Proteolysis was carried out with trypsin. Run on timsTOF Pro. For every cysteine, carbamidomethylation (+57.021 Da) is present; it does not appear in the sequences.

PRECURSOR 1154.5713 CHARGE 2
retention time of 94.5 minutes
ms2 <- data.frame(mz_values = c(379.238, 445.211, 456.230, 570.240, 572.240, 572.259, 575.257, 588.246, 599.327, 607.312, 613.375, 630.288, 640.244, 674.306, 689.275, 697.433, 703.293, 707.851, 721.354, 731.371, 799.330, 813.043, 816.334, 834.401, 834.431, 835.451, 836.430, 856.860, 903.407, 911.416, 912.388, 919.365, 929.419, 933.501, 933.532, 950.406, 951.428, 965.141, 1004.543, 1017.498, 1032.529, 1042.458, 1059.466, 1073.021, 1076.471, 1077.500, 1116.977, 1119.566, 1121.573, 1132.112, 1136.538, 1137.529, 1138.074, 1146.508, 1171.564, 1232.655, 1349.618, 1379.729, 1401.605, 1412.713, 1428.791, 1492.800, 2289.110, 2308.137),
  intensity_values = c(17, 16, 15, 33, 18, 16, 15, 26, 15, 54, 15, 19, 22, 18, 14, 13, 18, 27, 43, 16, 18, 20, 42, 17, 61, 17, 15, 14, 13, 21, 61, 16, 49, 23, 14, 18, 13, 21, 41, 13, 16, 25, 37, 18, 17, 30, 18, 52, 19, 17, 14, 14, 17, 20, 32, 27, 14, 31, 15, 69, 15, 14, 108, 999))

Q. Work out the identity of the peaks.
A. {"y5": 607.312, "y6": 721.354, "y7": 834.431, "y8": 933.501, "y9": 1004.543, "y10": 1119.566, "y11": 1232.655, "y12": 1379.729, "y13": 1492.800, "b5": 588.246, "b7": 816.334, "b8": 929.419, "b9": 1076.471, "b5-H2O": 570.240, "b8-H2O": 911.416, "b8-NH3": 912.388, "b9-NH3": 1059.466, "b10-H2O": 1171.564, "precursor": 2308.137}

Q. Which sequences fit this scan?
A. EEVTENNLFLDAVLNTEVMK, probability 0.99

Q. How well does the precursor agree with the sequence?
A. Expected m/z 1154.5725; deviation -1.0 ppm.

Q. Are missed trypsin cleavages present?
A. No site was missed.